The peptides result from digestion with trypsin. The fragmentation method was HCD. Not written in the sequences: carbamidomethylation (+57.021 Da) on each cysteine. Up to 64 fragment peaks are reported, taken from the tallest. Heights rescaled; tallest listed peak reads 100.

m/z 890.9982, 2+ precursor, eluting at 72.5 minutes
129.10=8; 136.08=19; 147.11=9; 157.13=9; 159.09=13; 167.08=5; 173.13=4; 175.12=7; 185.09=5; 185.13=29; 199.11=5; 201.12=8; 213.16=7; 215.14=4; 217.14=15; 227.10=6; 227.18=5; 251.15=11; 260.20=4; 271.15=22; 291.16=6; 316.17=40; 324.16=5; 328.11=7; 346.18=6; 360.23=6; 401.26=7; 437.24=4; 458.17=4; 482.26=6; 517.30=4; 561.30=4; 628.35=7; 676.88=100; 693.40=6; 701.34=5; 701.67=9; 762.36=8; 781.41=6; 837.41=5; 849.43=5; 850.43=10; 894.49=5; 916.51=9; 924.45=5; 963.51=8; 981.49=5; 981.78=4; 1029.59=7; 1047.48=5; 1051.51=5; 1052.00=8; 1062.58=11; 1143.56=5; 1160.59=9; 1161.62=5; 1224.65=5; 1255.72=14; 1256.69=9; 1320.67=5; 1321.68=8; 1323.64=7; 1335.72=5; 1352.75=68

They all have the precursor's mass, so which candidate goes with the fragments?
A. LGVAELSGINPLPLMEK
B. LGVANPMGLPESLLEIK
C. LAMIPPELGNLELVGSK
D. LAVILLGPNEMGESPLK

C

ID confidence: 0.99
Fragment matches: 129.10 [y1-H2O], 147.11 [y1], 157.13 [a2], 185.13 [b2], 199.11 [PE-CO internal], 213.16 [LV internal], 227.10 [PE internal], 291.16 [y3], 316.17 [b3], 437.24 [IPPE internal], 628.35 [y12++], 676.88 [y13++], 916.51 [y9], 1029.59 [y10], 1335.72 [y13-NH3], 1352.75 [y13]